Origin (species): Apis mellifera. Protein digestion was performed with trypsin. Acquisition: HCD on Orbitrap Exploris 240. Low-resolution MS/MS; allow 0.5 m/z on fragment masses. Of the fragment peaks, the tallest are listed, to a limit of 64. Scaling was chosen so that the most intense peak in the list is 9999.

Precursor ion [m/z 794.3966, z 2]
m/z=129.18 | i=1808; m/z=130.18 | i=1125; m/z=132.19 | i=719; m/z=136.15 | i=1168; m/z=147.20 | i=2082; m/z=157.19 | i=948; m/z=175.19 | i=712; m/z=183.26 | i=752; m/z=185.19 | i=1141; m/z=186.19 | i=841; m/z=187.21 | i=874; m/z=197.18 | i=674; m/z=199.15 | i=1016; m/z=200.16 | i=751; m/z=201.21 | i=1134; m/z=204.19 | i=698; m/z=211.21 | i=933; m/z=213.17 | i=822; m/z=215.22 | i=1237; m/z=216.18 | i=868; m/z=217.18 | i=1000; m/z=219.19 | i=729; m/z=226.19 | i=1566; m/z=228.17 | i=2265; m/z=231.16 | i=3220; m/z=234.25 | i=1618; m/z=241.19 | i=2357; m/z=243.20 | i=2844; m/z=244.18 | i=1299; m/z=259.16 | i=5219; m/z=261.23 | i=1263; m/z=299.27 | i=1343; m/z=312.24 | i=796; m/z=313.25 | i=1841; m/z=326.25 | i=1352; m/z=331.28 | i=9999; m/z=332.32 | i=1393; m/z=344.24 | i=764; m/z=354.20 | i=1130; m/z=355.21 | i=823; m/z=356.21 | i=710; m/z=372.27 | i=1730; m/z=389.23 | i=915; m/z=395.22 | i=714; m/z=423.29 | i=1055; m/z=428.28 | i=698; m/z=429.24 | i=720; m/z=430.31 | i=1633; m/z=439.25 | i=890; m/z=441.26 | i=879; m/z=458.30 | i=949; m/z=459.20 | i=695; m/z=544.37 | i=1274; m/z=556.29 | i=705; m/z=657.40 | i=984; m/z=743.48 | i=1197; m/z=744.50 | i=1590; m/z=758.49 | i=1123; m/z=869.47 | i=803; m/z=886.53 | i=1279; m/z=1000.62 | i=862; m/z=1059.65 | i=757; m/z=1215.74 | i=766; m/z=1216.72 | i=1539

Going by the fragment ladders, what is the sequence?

The precursor sits at m/z 794.3966 with charge 2+, so the neutral mass is 1586.779 Da.

Take water plus a proton (19.018) as the start and read the y series from the C-terminus:
y1 147.20: +128.18 = K/Q
y2 234.25: +87.05 = S
y3 331.28: +97.03 = P
y4 430.31: +99.03 = V
y5 544.37: +114.06 = N
y6 657.40: +113.03 = L/I
y7 758.49: +101.09 = T
y8 886.53: +128.04 = K/Q
y9 1000.62: +114.09 = N
y11 1216.72: +216.10 = a gap that fits C + L/I, or D + T, or E + S (order open)
Last y ion to MH+: 371.07 = a gap (residues unknown)

b ions read from the N-terminal end; the starting point is a proton (1.007):
b2 259.16: +258.15 = possibly E + E
b3 372.27: +113.11 = L/I

These steps get as far as [gap 258.15]L[gap 216.10]N(K/Q)TLNVPS(K/Q), leaving the gaps open. Each L may be isoleucine.

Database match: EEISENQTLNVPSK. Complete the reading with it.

EE weighs 258.085, for the gap of 258.15.
SE weighs 216.075, for the gap of 216.10.
Calculated mass 1586.779 Da; observed 1586.779 Da.

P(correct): 0.99
Ion assignments: 331.28 y3+; 259.16 b2+; 231.16 a2+; 241.19 b2-H2O+; 147.20 y1+; 313.25 y3-H2O+; 129.18 y1-H2O+; 372.27 b3+; 430.31 y4+; 234.25 y2+; 1216.72 y11+; 886.53 y8+; 544.37 y5+; 354.20 b3-H2O+; 758.49 y7+; 217.18 y2-NH3+; 657.40 y6+; 441.26 b4-H2O+; 1000.62 y9+; 344.24 a3+; 556.29 y10-H2O++